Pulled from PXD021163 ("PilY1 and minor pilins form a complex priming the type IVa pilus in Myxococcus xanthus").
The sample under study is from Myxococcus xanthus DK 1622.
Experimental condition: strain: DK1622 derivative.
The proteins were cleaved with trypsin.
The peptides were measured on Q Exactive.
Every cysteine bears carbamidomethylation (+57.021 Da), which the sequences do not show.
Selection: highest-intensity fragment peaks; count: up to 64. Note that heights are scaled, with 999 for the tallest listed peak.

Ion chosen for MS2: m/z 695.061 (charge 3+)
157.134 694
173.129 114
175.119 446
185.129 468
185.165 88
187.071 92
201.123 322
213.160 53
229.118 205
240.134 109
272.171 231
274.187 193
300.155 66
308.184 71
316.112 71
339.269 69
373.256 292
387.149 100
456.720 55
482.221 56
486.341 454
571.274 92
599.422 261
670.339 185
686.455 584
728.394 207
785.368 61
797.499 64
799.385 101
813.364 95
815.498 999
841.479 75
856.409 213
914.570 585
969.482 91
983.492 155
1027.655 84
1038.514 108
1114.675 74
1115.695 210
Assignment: AIADEAVEGLSLVESILVVR - very strong
Calculated mass: 2082.1572 Da | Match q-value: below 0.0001 | Neutral mass: 2082.161 Da | Order not fixed by the main ion series: A1-I2, A3-A6
Peak identities: y7 at 815.498, a2 at 157.134, y8 at 914.570, y6 at 686.455, b2 at 185.129, y4 at 486.341, y1 at 175.119, internal-LS at 201.123, y3 at 373.256, y5 at 599.422, b9 at 856.409, internal-VE at 229.118, y2 at 274.187, b7 at 670.339, internal-LS-CO at 173.129, b11-H2O at 1038.514, b8 at 799.385, internal-ADEA at 387.149, internal-AD at 187.071, b6 at 571.274, b10 at 969.482, internal-LV-CO at 185.165, y9 at 1027.655, y10 at 1114.675, internal-ADE at 316.112, internal-IAD at 300.155, y7-H2O at 797.499, b5-H2O at 482.221, internal-LV at 213.160